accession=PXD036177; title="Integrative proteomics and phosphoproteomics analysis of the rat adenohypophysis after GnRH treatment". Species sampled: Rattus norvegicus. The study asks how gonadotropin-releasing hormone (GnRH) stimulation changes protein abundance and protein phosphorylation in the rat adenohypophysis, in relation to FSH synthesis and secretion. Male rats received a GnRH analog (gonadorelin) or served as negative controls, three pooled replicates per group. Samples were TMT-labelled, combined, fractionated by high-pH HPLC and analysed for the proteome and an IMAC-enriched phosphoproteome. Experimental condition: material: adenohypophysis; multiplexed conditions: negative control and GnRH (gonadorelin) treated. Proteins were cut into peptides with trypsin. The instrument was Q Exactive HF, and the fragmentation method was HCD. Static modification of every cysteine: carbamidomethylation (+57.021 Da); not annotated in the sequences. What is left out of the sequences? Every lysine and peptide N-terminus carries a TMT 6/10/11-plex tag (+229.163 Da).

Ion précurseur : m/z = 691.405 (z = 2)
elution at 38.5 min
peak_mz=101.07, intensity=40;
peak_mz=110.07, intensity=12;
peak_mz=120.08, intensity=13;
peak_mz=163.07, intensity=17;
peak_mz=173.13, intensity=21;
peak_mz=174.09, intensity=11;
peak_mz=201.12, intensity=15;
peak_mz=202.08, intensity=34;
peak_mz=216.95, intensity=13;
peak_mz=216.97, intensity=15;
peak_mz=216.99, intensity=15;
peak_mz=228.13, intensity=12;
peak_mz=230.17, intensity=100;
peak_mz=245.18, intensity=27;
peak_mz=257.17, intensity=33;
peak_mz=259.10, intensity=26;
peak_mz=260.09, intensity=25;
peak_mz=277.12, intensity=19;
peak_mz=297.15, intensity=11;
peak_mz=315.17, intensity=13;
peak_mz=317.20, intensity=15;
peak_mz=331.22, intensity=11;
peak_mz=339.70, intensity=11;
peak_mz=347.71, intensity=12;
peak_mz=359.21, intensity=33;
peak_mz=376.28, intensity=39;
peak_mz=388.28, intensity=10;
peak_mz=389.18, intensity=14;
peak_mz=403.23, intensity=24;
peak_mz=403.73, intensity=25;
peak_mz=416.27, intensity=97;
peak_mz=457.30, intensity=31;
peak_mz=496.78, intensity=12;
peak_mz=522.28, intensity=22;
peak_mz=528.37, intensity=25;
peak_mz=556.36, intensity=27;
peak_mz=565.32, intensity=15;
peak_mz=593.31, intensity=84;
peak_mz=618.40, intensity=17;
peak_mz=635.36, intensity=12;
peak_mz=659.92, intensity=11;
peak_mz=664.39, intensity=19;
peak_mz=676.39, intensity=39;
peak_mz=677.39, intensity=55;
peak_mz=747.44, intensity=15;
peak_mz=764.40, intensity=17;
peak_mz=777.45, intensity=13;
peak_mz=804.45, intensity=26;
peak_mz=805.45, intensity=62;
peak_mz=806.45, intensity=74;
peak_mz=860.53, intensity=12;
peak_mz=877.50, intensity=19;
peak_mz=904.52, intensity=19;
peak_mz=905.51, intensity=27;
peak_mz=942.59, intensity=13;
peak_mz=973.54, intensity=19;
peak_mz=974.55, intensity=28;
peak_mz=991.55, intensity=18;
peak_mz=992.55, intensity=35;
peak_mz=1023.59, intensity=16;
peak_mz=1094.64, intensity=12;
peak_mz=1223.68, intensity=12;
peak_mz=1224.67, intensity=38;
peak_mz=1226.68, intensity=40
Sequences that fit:
  EYLELEK - 90%
PTMs: only the fixed ones
Elemental formula: C58[13C]8H106N10[15N]2O19
Explained intensity: 18%
Bonds covered: 5 of 6
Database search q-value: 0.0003
From protein: Protein HEXIM1 (Hexim1, Q5M9G1)
Annotated peaks: {"y(1)": 376.28, "y(3)": 618.40, "y(4)": 747.44, "y(5)": 860.53, "y(6)": 1023.59, "b(1)": 359.21, "b(2)": 522.28, "b(3)": 635.36, "b(4)": 764.40, "a(1)": 331.22, "tag ion": 230.17}